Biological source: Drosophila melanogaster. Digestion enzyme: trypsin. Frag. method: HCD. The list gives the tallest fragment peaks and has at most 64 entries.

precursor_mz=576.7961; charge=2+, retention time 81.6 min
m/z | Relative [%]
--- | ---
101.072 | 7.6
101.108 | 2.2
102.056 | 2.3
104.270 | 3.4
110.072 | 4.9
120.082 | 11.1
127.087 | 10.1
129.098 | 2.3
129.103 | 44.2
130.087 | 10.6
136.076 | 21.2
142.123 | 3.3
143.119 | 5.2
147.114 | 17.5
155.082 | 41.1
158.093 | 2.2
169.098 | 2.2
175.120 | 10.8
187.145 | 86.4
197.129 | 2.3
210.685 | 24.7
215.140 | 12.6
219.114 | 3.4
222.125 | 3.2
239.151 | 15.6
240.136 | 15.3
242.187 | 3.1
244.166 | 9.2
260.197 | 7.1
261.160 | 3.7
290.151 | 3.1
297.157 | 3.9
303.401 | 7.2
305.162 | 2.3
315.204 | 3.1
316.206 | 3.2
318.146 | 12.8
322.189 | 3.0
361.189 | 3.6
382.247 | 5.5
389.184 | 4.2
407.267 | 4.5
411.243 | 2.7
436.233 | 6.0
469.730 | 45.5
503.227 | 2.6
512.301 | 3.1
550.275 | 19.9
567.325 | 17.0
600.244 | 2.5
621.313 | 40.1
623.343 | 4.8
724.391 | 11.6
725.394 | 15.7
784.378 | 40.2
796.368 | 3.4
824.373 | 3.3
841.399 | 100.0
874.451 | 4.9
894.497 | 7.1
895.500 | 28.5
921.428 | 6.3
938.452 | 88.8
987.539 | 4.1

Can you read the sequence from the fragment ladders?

Precursor m/z 576.7961 at 2+ works out to 1151.578 Da neutral mass.

y series from the C-terminal end, starting value H2O + H+ (19.018):
y1 175.120: +156.102 = R
y2 322.189: +147.069 = F
y3 436.233: +114.044 = N
y4 550.275: +114.042 = N
y5 621.313: +71.038 = A
y6 784.378: +163.065 = Y
y7 841.399: +57.021 = G
y8 938.452: +97.053 = P
Gap between the last y ion and the whole peptide (MH+): 214.13 = a gap (could be L/I + T, in either order)

Together the steps give [214.13]PGYANNFR, with each open stretch written as its mass.

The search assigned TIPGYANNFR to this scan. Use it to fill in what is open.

TI accounts for the 214.13 gap (calc. 214.132).
Whole peptide: calculated 1151.572 Da, measured 1151.578.

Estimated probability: 0.99
Assignments:
* 120.082 = F immonium
* 127.087 = int PG-CO
* 136.076 = Y immonium
* 155.082 = int PG
* 158.093 = y1-NH3
* 175.120 = y1
* 187.145 = a2
* 197.129 = b2-H2O
* 215.140 = b2
* 305.162 = y2-NH3
* 318.146 = int PGY
* 322.189 = y2
* 389.184 = int PGYA
* 436.233 = y3
* 469.730 = y8^2
* 503.227 = int PGYAN
* 550.275 = y4
* 621.313 = y5
* 784.378 = y6
* 824.373 = y7-NH3
* 841.399 = y7
* 921.428 = y8-NH3
* 938.452 = y8